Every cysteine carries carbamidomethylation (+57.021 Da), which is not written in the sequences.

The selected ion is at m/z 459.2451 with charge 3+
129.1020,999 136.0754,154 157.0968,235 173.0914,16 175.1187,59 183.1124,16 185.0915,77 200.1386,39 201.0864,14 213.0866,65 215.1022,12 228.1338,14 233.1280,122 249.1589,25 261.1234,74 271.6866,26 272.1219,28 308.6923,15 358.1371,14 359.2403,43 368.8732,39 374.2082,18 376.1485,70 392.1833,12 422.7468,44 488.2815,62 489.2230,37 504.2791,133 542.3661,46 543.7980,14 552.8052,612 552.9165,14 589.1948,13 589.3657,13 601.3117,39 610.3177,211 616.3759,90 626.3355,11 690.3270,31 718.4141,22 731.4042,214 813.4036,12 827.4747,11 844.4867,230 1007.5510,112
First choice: GVDPYLDKEALR (very high, 98%)
Modifications: none; Formula: C61H98N16O20; Share of listed intensity explained: 92%; Bonds covered: 9 of 11; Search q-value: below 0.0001
Annotated peaks: 129.1020 is a2 | 136.0754 is Imm-Y | 157.0968 is b2 | 173.0914 is EA-CO internal | 175.1187 is y1 | 185.0915 is DP-CO internal | 201.0864 is EA internal | 213.0866 is DP internal | 215.1022 is VD internal | 233.1280 is PY-CO internal | 261.1234 is PY internal | 272.1219 is b3 | 308.6923 is y5²⁺ | 359.2403 is y3 | 368.8732 is y9³⁺ | 374.2082 is PYL internal | 376.1485 is DPY internal | 392.1833 is YLD internal | 422.7468 is y7²⁺ | 488.2815 is y4 | 504.2791 is y8²⁺ | 543.7980 is y9-H2O²⁺ | 552.8052 is y9²⁺ | 601.3117 is b11²⁺ | 610.3177 is y10²⁺ | 616.3759 is y5 | 731.4042 is y6 | 844.4867 is y7 | 1007.5510 is y8

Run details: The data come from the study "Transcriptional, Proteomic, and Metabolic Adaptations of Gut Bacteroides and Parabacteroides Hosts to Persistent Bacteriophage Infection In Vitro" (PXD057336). Protease: trypsin. Fragmentation was carried out by HCD, with Orbitrap Exploris 480 as the instrument.